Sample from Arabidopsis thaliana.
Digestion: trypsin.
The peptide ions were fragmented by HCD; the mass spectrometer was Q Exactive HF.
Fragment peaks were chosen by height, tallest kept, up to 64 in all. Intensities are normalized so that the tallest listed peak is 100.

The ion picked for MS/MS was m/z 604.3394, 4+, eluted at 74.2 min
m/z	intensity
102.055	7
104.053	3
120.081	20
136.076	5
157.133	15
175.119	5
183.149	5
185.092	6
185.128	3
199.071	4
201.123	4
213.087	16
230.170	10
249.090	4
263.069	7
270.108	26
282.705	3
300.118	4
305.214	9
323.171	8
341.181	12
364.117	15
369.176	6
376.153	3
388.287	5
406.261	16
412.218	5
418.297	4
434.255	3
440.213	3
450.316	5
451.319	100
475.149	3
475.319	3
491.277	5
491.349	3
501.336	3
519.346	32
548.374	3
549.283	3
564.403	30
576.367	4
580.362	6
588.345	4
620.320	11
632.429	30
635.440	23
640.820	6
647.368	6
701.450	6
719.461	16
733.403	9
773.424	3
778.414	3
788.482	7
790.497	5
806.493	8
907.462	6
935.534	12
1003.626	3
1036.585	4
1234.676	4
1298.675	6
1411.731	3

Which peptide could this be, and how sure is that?
[TMTpro]-TILSSETM[Oxidation]DIPDGVAIK[TMTpro]
P(correct): 0.99

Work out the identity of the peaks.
{"imm. E": 102.055, "imm. M": 104.053, "int. AI-CO": 157.133, "int. PD-CO": 185.092, "int. AI": 185.128, "int. LS": 201.123, "int. PD": 213.087, "int. TM[Oxidation]": 249.090, "int. M[Oxidation]D": 263.069, "int. PDG": 270.108, "y2^2": 282.705, "tag ion": 305.214, "int. TM[Oxidation]D": 364.117, "int. PDGV": 369.176, "int. M[Oxidation]DI": 376.153, "b1": 406.261, "int. PDGVA": 440.213, "y1": 451.319, "a2": 491.349, "b2-H2O": 501.336, "b2": 519.346, "y2": 564.403, "b3": 632.429, "y3": 635.440, "b4-H2O": 701.450, "b4": 719.461, "b5-H2O": 788.482, "b5": 806.493, "b6": 935.534, "b7": 1036.585, "b10": 1411.731}

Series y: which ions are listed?
y1, y2 and y3.

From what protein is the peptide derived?
Large ribosomal subunit protein uL6x (RPL9D, Q9SZX9), residues 3 to 19; number of other genes with the same peptide: 2.

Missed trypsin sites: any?
Missed cleavages: none.

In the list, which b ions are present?
b1, b2, b3, b4, b5, b6, b7 and b10.